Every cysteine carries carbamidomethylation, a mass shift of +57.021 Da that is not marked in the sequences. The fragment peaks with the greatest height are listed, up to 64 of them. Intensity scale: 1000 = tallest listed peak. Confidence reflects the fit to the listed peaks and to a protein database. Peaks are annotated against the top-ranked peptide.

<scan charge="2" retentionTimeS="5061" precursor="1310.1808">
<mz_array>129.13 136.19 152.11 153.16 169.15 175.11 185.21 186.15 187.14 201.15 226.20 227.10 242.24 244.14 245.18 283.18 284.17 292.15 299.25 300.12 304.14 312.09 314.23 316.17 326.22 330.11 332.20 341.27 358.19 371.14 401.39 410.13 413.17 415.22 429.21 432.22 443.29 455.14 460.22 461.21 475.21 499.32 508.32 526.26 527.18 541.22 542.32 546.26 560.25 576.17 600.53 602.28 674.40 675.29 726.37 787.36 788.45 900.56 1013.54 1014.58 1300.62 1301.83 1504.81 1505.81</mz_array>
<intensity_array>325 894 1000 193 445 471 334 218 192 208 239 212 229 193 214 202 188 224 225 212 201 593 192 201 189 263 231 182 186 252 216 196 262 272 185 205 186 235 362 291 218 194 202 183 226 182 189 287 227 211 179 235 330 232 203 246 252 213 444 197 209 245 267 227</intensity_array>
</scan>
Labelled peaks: {"y1": 175.11, "y4": 475.21, "y5": 546.26, "y6": 674.40, "y7": 787.36, "y8": 900.56, "y9": 1013.54, "y12": 1300.62, "y14": 1504.81, "b3": 358.19, "b4": 455.14, "b5": 526.26, "y3-NH3": 371.14, "a2": 201.15, "a3": 330.11, "imm(Y)": 136.19, "y9 13C": 1014.58, "y14 13C": 1505.81}
Peptide: IDEPAYQGLQGFTADILLQASNVR [99%]
Elemental formula: C116H183N31O38; Calculated monoisotopic mass: 2618.3340 Da; Error: +5.0 ppm; From protein: Protein AsmA (asmA, P28249); Species: Escherichia coli; Stretches of unproven order: I1-E3, Y6-Q10, G11-F12, T13-D15, S21-V23

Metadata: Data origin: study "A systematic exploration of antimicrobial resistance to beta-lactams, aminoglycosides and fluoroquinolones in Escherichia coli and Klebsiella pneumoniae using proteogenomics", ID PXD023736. The sample is from Escherichia coli. Cleavage enzyme: trypsin. Instrument: Orbitrap Fusion Lumos; fragmentation: HCD. The fragment scans are low resolution (about ±0.5 m/z).